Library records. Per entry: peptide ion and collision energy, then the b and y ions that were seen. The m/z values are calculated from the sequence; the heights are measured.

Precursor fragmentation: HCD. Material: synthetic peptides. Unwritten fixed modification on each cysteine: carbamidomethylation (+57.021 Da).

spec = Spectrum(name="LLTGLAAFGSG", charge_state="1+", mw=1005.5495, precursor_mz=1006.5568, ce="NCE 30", mz=[220.093, 227.175, 328.223, 367.161, 385.245, 438.198, 498.329, 509.235, 569.366, 640.403, 780.389, 787.471, 844.493], intensity=[15, 35, 21, 52, 94, 17, 58, 21, 63, 100, 17, 29, 19], ion=["y(3)+", "b(2)+", "b(3)+", "y(4)+", "b(4)+", "y(5)+", "b(5)+", "y(6)+", "b(6)+", "b(7)+", "y(9)+", "b(8)+", "b(9)+"])

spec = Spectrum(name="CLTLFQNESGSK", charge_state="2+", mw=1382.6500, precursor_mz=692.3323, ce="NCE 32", mz=[147.113, 234.145, 274.122, 291.166, 375.170, 378.198, 448.709, 488.254, 507.241, 621.284, 635.322, 749.342, 896.411, 1009.495, 1110.543, 1223.627], intensity=[8, 5, 65, 9, 67, 33, 2, 4, 15, 36, 1, 34, 100, 45, 93, 4], ion=["y(1)+", "y(2)+", "b(2)+", "y(3)+", "b(3)+", "y(4)+", "y(8)++", "b(4)+", "y(5)+", "y(6)+", "b(5)+", "y(7)+", "y(8)+", "y(9)+", "y(10)+", "y(11)+"])

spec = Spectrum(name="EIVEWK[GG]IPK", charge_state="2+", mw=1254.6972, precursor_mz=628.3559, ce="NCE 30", mz=[147.113, 243.134, 244.166, 342.202, 357.250, 393.237, 457.758, 471.245, 507.293, 599.388, 657.324, 785.467, 914.509, 1012.546, 1013.578], intensity=[30, 56, 91, 14, 27, 5, 5, 8, 18, 40, 8, 100, 100, 23, 77], ion=["y(1)+", "b(2)+", "y(2)+", "b(3)+", "y(3)+", "y(5)++", "y(6)++", "b(4)+", "y(7)++", "y(4)+", "b(5)+", "y(5)+", "y(6)+", "b(7)+", "y(7)+"])

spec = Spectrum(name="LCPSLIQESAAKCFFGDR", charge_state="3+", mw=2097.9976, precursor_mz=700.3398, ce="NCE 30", mz=[175.119, 274.122, 347.167, 465.219, 494.236, 571.291, 579.772, 641.304, 644.293, 708.322, 764.864, 801.335, 821.406, 864.922, 905.437, 913.449, 929.430, 993.464, 1000.467, 1071.504, 1158.536, 1287.579, 1415.637, 1528.721], intensity=[9, 34, 3, 2, 4, 1, 4, 5, 2, 9, 17, 12, 12, 15, 5, 100, 7, 2, 8, 6, 12, 10, 13, 2], ion=["y(1)+", "b(2)+", "y(3)+", "y(7)++", "y(4)+", "b(5)+", "y(10)++", "y(5)+", "y(11)++", "y(12)++", "y(13)++", "y(6)+", "y(14)++", "y(15)++", "b(16)++", "y(16)++", "y(7)+", "y(17)++", "y(8)+", "y(9)+", "y(10)+", "y(11)+", "y(12)+", "y(13)+"])

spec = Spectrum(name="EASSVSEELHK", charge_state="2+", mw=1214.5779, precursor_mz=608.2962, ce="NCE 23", mz=[147.113, 201.087, 284.172, 288.119, 397.256, 464.740, 474.219, 508.256, 526.298, 543.775, 655.341, 742.373, 841.441, 928.473, 1015.505, 1069.480], intensity=[15, 20, 15, 10, 5, 10, 10, 65, 10, 15, 15, 100, 25, 20, 35, 10], ion=["y(1)+", "b(2)+", "y(2)+", "b(3)+", "y(3)+", "y(8)++", "b(5)+", "y(9)++", "y(4)+", "y(10)++", "y(5)+", "y(6)+", "y(7)+", "y(8)+", "y(9)+", "b(10)+"])

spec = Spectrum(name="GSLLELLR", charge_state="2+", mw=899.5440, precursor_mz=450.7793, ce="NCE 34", mz=[145.061, 175.119, 258.145, 288.203, 322.211, 401.287, 530.330, 643.414, 756.498], intensity=[5, 22, 11, 9, 2, 32, 100, 97, 17], ion=["b(2)+", "y(1)+", "b(3)+", "y(2)+", "y(5)++", "y(3)+", "y(4)+", "y(5)+", "y(6)+"])

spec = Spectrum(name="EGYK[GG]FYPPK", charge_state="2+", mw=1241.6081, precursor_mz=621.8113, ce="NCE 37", mz=[147.113, 187.071, 244.166, 341.218, 504.282, 592.273, 651.350, 739.341, 893.488, 902.404], intensity=[11, 2, 54, 100, 8, 1, 6, 1, 3, 2], ion=["y(1)+", "b(2)+", "y(2)+", "y(3)+", "y(4)+", "b(4)+", "y(5)+", "b(5)+", "y(6)+", "b(6)+"])

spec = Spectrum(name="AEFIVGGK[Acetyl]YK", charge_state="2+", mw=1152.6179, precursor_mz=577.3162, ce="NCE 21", mz=[147.113, 201.087, 310.176, 347.200, 348.155, 403.742, 461.239, 477.276, 480.282, 537.303, 541.798, 560.308, 594.325, 617.329, 693.393, 806.477, 844.456, 953.545, 1007.520], intensity=[3, 32, 4, 1, 53, 1, 39, 31, 2, 15, 2, 25, 95, 5, 100, 34, 2, 35, 2], ion=["y(1)+", "b(2)+", "y(2)+", "y(6)++", "b(3)+", "y(7)++", "b(4)+", "y(8)++", "y(3)+", "y(4)+", "y(9)++", "b(5)+", "y(5)+", "b(6)+", "y(6)+", "y(7)+", "b(8)+", "y(8)+", "b(9)+"])

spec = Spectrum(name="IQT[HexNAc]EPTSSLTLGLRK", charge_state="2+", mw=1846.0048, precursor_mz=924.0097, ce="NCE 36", mz=[242.150, 473.319, 586.854, 687.451, 800.535, 974.599, 1172.700, 1301.742, 1605.869], intensity=[74, 7, 26, 7, 5, 15, 100, 18, 16], ion=["b(2)+", "y(4)+", "y(11)++", "y(6)+", "y(7)+", "y(9)+", "y(11)+", "y(12)+", "y(13)+"])

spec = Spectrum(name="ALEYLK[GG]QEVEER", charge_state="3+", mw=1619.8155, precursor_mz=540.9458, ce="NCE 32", mz=[175.119, 185.128, 266.640, 304.162, 314.171, 395.190, 433.204, 477.234, 516.259, 532.273, 572.801, 590.318, 654.333, 661.315, 718.854, 775.396, 789.374, 832.456, 1031.512, 1144.596, 1307.659], intensity=[22, 77, 3, 49, 23, 1, 65, 9, 58, 64, 42, 4, 24, 80, 8, 2, 100, 2, 37, 13, 1], ion=["y(1)+", "b(2)+", "y(4)++", "y(2)+", "b(3)+", "y(6)++", "y(3)+", "b(4)+", "y(7)++", "y(4)+", "y(8)++", "b(5)+", "y(9)++", "y(5)+", "y(10)++", "y(11)++", "y(6)+", "b(6)+", "y(7)+", "y(8)+", "y(9)+"])